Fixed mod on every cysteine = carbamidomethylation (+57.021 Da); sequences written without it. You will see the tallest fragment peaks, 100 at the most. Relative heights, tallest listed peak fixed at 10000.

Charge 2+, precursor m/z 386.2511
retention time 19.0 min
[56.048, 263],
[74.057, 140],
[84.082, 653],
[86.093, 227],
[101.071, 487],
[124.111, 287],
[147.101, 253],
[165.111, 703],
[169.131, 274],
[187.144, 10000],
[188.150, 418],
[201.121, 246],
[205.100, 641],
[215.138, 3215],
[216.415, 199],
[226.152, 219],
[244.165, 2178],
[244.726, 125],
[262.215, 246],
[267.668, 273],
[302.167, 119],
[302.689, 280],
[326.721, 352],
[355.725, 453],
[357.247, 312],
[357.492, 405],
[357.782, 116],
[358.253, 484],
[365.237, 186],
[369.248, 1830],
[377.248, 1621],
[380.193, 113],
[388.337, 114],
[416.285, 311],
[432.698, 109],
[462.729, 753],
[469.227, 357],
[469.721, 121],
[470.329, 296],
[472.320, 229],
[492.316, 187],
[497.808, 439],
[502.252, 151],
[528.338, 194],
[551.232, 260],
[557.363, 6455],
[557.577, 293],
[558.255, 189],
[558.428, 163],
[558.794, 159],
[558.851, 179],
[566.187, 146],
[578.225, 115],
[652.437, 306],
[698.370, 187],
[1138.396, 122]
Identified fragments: [(84.08, "immonium K-NH3"), (86.09, "immonium L/I"), (187.14, "a2"), (201.12, "internal IS"), (215.14, "b2"), (226.15, "y2-H2O"), (244.17, "y2"), (302.17, "b3"), (326.72, "y6-H2O(2+)"), (357.25, "y3"), (377.25, "p-H2O(2+)"), (470.33, "y4"), (528.34, "b5"), (557.36, "y5"), (652.44, "y6-H2O")]
Match: TISLLPK
Certainty: strong, 85%
Modifications: none | Formula: C36H66N8O10 | Monoisotopic mass: 770.4902 Da | Explained intensity: 67% | Backbone bonds with an ion: 4 of 6 | Taxon: Equus caballus | Measured neutral mass: 770.488 Da

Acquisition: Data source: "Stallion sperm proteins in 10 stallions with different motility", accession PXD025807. Biological source: Equus caballus. Split-sample study of stallion ejaculates: each ejaculate from 10 stallions was analysed as fresh spermatozoa and, from a second aliquot, as frozen-thawed spermatozoa. Label-free proteomics was used to find proteins that discriminate fresh from cryopreserved sperm and relate to motility. Experimental condition: material: spermatozoa; method: reversed-phase UHPLC, positive ESI, Q-TOF, auto MS/MS, label-free. Digestion of the proteins employed trypsin. These are CID spectra.